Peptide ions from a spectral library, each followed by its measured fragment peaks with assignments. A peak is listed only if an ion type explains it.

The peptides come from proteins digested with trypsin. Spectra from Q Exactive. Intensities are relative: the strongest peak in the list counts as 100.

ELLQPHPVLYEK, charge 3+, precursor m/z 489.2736
215.138 42.5 <a(2)>; 225.122 12.9 <b(2)-H2O>; 243.131 7.7 <b(2)>; 258.144 11.9 <y(2)-H2O>; 276.154 7.7 <y(2)>
310.211 21.8 <internal PVL>; 338.206 13.6 <b(3)-H2O>; 355.232 5.2 <internal LLQ>; 374.715 3.5 <y(6)^2+>; 406.197 3.2 <internal LYE>
431.240 3.5 <internal PHPV>; 439.218 19.5 <y(3)>; 443.245 11.8 <y(7)^2+>; 473.276 9.6 <internal PVLY>; 491.770 8.8 <y(8)^2+>
544.321 3.6 <internal PHPVL>; 546.793 3.5 <y(9)-H2O^2+>; 547.290 12.7 <y(9)-NH3^2+>; 552.301 17.9 <y(4)>; 602.317 7.9 <internal PVLYE>
718.385 3.2 <b(6)>; 748.421 100.0 <y(6)>; 885.482 7.2 <y(7)>; 982.532 15.1 <y(8)>
Estimated probability: 0.99

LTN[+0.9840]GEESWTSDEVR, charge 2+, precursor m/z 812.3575
173.055 3.9 <internal N[+0.9840]G>; 175.118 28.1 <y(1)>; 187.069 3.8 <internal GE>; 187.143 39.8 <a(2)>; 197.128 4.9 <b(2)-H2O>
199.069 3.1 <internal TN[+0.9840]-H2O>; 215.137 27.4 <b(2)>; 217.080 2.6 <internal TN[+0.9840]>; 259.091 4.7 <internal EE>; 274.102 4.3 <internal TN[+0.9840]G>
274.185 27.8 <y(2)>; 302.096 28.1 <internal N[+0.9840]GE>; 403.144 16.1 <internal TN[+0.9840]GE>; 403.229 22.3 <y(3)>; 431.137 14.9 <internal N[+0.9840]GEE>
498.220 5.1 <b(5)-H2O>; 516.226 4.6 <b(5)>; 518.254 14.3 <y(4)>; 605.287 44.2 <y(5)>; 706.332 87.6 <y(6)>
746.816 5.2 <y(13)-H2O^2+>; 747.307 4.4 <y(13)-NH3^2+>; 755.814 24.5 <y(13)^2+>; 803.349 3.7 <parent-H2O^2+>; 803.845 4.2 <parent-NH3^2+>
892.412 68.6 <y(7)>; 900.361 4.0 <b(8)-H2O>; 979.443 100.0 <y(8)>; 1108.484 54.9 <y(9)>; 1237.525 14.6 <y(10)>
1391.574 5.5 <y(12)-H2O>; 1392.553 8.7 <y(12)-NH3>; 1409.578 71.7 <y(12)>; 1510.628 5.2 <y(13)>
Estimated probability: 0.98